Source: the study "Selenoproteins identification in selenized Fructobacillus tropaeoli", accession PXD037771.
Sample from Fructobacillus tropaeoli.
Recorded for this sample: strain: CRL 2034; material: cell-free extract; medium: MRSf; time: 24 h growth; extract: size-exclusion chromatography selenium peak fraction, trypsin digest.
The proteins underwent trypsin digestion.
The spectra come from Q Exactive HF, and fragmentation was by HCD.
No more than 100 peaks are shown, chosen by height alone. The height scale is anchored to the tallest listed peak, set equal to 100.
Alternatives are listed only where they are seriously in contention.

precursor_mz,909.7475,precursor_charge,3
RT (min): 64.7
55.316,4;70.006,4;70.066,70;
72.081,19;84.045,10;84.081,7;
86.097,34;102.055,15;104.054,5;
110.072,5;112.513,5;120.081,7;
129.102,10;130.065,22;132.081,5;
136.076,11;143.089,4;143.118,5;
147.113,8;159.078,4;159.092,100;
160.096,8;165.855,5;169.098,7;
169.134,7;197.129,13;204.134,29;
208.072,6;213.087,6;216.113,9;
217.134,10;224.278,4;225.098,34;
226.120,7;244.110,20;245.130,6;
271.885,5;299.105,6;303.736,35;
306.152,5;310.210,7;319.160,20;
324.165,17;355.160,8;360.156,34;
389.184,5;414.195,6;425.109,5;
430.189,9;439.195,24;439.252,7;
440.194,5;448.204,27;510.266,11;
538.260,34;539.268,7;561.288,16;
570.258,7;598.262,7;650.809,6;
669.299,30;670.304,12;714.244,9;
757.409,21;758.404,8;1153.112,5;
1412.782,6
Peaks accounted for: 147.11 [y1], 204.13 [y2], 319.16 [y3], 448.20 [y4], 561.29 [y5], 757.41 [y7], 225.10 [b2], 324.17 [b3], 439.20 [b4], 538.26 [b5], 669.30 [b6], 129.10 [y1-H2O], 430.19 [y4-H2O], 306.15 [b3-H2O], 510.27 [a5], 169.10 [PA internal], 169.13 [PV-CO internal], 197.13 [PV internal], 213.09 [DP internal], 216.11 [GW-CO internal], 217.13 [PF-CO internal], 226.12 [PAG internal], 244.11 [GW internal], 245.13 [PF internal], 310.21 [PVI internal], 355.16 [PAGE internal], 360.16 [DPF internal], 439.25 [PVIE internal], 598.26 [PAGEGW internal], 70.07 [imm(P)], 72.08 [imm(V)], 84.05 [imm(E-H2O)], 84.08 [imm(K-NH3)], 86.10 [imm(L/I)], 102.06 [imm(E)], 104.05 [imm(M)], 110.07 [imm(H)], 120.08 [imm(F)], 159.09 [imm(W)], 160.10 [imm(W) M+1], 440.19 [b4 M+1], 539.27 [b5 M+1], 670.30 [b6 M+1]
Candidate peptides:
1) SHVDVMPAGEGWETDPFDPVIEDGK [99%]
Molecular formula: C120H175N29O42S
Intensity explained: 81%
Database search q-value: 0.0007
Protein match: Acetylornithine deacetylase/Succinyl-diaminopimelate desuccinylase or related deacylase (ArgE) (FTRO_0013150, A0A3F3H6M6)
Position in protein: 87-111
Taxon: Fructobacillus tropaeoli
Measured neutral mass: 2726.221 Da
Residues the ladder does not order: S1-H2, P7-D18, P19-V20